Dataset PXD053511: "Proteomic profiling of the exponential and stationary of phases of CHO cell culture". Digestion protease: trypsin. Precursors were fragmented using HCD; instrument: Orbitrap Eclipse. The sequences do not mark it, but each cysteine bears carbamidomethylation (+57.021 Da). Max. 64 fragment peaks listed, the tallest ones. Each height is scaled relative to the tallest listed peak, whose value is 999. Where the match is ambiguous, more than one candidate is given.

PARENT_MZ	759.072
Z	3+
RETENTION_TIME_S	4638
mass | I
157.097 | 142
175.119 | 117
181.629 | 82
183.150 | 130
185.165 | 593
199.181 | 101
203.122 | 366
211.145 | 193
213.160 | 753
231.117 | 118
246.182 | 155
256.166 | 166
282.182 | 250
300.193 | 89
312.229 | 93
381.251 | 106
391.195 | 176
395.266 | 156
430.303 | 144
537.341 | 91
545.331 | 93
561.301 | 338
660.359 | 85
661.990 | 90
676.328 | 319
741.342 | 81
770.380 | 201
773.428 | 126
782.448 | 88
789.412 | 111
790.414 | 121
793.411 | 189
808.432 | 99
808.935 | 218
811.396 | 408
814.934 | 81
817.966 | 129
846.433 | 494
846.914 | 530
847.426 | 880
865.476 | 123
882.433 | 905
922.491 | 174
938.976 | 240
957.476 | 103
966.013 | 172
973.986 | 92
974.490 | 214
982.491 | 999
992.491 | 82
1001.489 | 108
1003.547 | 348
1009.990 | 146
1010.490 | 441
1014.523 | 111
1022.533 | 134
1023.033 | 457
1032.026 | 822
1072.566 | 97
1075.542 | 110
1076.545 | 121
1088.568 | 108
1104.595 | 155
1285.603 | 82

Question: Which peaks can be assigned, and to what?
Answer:
| m/z | ion |
|---|---|
| 246.182 | y(2) |
| 430.303 | y(4) |
| 545.331 | y(5) |
| 660.359 | y(6) |
| 676.328 | y(12)++ |
| 811.396 | y(15)++ |
| 846.914 | y(16)++ |
| 882.433 | y(17)++ |
| 938.976 | y(18)++ |
| 982.491 | y(19)++ |
| 1032.026 | y(20)++ |
| 1088.568 | y(21)++ |
| 213.160 | b(2) |
| 312.229 | b(3) |
| 808.432 | b(16)++ |
| 973.986 | y(19)-NH3++ |
| 381.251 | b(4)-H2O |
| 185.165 | a(2) |
| 256.166 | int. LAA |
| 282.182 | int. LVS-H2O |
| 300.193 | int. LVS |

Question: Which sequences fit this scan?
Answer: VLVSLAAGGRDEGNYLDDALVK
Conf.: secure

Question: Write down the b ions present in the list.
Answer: b2, b3 and b16.

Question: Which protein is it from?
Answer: Annexin (I79_015744, G3HXL6), residues 106 to 127 (shared; other genes: 1).

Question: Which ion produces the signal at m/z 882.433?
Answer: The ion at m/z 882.433 is y(17)++, corresponding to the last 17 residues (AAGGRDEGNYLDDALVK), charge 2+.

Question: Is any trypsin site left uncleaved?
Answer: 1, C-terminal to R10.